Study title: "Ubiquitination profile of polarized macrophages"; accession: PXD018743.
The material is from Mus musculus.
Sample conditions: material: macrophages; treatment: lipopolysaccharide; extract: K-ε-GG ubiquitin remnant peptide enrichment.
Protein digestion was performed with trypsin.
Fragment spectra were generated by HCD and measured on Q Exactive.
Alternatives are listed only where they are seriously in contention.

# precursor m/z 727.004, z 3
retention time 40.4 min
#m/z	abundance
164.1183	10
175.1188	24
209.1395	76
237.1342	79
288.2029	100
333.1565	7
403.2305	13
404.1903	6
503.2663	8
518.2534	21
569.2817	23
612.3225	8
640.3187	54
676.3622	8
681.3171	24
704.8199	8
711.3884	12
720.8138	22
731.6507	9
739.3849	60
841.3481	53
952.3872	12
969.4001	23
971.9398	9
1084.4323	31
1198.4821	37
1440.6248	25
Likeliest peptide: HVFGQAVK[GG]NDQC[Carbamidomethyl]YDDIR (99%)
Mods: a diglycine remnant of ubiquitin on K8 and carbamidomethylation on C12 | Calculated monoisotopic mass: 2177.9912 Da | Matched intensity: 94% | From protein: Coronin-1C (Coro1c, Q9WUM4) | Species: Mus musculus | Order not shown by the fragments: H1-V2, F3-Q5
Annotation:
m/z 175.1188: y1
m/z 288.2029: y2
m/z 403.2305: y3
m/z 518.2534: y4
m/z 681.3171: y5
m/z 841.3481: y6
m/z 969.4001: y7
m/z 1084.4323: y8
m/z 1198.4821: y9
m/z 1440.6248: y10
m/z 720.8138: y10^2
m/z 971.9398: y15^2
m/z 237.1342: b2
m/z 569.2817: b5
m/z 640.3187: b6
m/z 739.3849: b7
m/z 952.3872: y7-NH3
m/z 209.1395: a2
m/z 612.3225: a6
m/z 711.3884: a7
m/z 333.1565: int FGQ
m/z 404.1903: int FGQA